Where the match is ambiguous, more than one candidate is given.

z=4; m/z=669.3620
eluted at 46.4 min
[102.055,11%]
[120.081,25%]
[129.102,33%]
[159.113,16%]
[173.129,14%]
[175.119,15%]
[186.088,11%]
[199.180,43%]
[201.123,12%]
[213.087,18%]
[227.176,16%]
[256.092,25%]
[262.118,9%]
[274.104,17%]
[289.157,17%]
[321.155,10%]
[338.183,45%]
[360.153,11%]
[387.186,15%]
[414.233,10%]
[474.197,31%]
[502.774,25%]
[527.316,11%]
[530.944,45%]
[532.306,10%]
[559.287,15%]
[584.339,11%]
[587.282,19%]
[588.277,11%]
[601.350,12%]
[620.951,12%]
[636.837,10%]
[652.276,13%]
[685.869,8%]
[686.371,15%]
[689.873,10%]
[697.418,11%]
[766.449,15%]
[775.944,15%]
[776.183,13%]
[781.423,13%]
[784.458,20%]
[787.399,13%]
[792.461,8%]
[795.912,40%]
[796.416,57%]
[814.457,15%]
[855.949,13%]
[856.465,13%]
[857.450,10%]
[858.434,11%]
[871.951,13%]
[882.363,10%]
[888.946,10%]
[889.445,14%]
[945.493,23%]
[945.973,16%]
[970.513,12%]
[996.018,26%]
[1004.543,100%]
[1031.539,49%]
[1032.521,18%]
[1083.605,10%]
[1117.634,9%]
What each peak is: 102.055 [imm. E], 120.081 [imm. F], 175.119 [y1], 199.180 [a2], 227.176 [b2], 256.092 [internal DSA-H2O], 274.104 [internal DSA], 289.157 [y2], 387.186 [internal IDSA], 636.837 [y11²⁺], 686.371 [b19³⁺], 814.457 [y14²⁺], 871.951 [y15²⁺], 945.493 [y16²⁺], 996.018 [y17²⁺], 1031.539 [y18²⁺]
Plausible peptides:
- IIDSAIATFDELIAKVNNKDVDNR, probability 90%
Monoisotopic mass: 2673.3974 Da
Precursor error: +8.0 ppm
Matched intensity: 28%
Bonds covered: 10 of 23
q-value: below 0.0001
Observed mass: 2673.419 Da

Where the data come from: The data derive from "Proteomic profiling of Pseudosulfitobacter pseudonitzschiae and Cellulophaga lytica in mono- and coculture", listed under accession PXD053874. The study's record names Cellulophaga lytica and Pseudosulfitobacter pseudonitzschiae. Recorded for this sample: material: cells from agar colonies; medium: RMAR agar (1.2% agar). The proteins underwent trypsin digestion. Mass spectrometer: Orbitrap Exploris 480. Fragmentation method: HCD.